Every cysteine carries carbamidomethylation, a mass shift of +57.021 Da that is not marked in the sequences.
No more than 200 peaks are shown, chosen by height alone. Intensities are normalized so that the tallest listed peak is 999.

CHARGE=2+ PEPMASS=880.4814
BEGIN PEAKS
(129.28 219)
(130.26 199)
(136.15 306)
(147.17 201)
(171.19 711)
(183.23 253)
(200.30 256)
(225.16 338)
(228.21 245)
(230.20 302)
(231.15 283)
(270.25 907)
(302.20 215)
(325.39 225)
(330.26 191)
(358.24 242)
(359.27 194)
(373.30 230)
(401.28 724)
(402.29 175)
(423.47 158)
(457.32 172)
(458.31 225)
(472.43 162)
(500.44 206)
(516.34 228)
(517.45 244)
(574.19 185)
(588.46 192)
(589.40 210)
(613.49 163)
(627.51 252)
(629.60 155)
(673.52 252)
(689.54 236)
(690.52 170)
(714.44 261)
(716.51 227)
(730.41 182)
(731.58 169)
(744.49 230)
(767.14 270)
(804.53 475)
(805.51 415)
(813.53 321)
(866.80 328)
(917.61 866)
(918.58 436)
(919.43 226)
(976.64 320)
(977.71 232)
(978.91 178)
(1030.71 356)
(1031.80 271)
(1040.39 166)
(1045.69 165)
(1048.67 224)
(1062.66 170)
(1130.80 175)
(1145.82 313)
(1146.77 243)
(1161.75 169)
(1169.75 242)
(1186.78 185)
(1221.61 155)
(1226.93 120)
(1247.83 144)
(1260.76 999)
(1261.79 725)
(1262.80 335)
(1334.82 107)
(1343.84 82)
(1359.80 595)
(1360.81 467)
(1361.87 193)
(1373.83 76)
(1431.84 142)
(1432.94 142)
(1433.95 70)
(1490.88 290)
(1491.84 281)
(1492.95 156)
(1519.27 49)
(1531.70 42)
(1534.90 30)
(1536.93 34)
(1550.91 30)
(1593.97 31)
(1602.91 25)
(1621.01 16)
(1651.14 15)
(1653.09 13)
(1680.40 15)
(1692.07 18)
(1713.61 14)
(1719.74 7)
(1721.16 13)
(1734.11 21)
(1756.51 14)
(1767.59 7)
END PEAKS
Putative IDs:
1. VAVMVDDIIDTAGTIVK	0.99
Modifications: none
Chemical formula: C77H134N18O26S
Calculated mass: 1758.9437 Da
Matched intensity: 47%
Cleavages seen: 12 of 16
Observed mass: 1758.948 Da
Peak identities:
ion	m/z
y1	147.17
b2	171.19
y2-H2O	228.21
b3	270.25
a4	373.30
b4	401.28
b4 iso1	402.29
a5	472.43
b5	500.44
y5	517.45
y6	588.46
y7	689.54
b7	730.41
y8	804.53
y9	917.61
y9 iso1	918.58
y10	1030.71
y10 iso1	1031.80
y11	1145.82
y11 iso1	1146.77
y12	1260.76
y12 iso1	1261.79
y13	1359.80
y13 iso1	1360.81
a14	1373.83
y14	1490.88
y14 iso1	1491.84

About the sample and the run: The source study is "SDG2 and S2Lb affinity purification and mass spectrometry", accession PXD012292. Derived from Arabidopsis thaliana. Affinity purification-mass spectrometry was used to identify proteins interacting with the Arabidopsis histone H3K4 methyltransferase SDG2 and the COMPASS-like subunit S2Lb. Immunoprecipitates from myc-SDG2 and S2Lb-GFP expressing seedlings were compared with wild-type seedling controls across biological replicates. The sample: material: seedlings; time: 10 days old. Digestion protease: trypsin. What were the spectra measured on? Orbitrap Fusion. Expect fragment mass errors of up to 0.5 m/z.